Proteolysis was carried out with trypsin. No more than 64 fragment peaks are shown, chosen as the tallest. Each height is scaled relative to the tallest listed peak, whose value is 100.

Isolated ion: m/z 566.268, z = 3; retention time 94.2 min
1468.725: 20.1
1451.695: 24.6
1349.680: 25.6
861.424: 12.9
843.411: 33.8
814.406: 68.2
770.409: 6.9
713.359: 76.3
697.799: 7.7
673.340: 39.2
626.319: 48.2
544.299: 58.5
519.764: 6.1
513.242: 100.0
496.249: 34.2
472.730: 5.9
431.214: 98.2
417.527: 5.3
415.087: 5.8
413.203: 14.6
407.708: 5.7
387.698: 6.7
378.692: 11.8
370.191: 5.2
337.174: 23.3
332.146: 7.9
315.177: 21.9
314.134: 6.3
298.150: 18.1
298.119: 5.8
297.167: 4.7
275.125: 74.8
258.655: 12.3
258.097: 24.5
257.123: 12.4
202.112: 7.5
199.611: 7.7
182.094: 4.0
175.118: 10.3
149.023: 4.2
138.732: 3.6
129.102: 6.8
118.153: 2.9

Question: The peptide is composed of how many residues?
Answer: Residue count: 15.

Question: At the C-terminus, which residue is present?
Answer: Asparagine, written N.

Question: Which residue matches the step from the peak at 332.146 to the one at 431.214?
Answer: With a residue mass of 99.068, valine (V) matches the gap of 99.068.

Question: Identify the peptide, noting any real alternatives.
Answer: {"HHGVIETSLDMGMRN": "very high"}

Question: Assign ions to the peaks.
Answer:
b2 275.125
b3-H2O 314.134
b3 332.146
b6++ 337.174
b7-H2O++ 378.692
b7++ 387.698
b4-H2O 413.203
b4 431.214
b5 544.299
b6 673.340
b8-H2O 843.411
b8 861.424

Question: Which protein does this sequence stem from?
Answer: Small ribosomal subunit protein bS6 (rpsF, P56013, Helicobacter pylori), residues 33 to 47.

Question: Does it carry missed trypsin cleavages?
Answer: Cleavage did not occur after R14; the total is 1.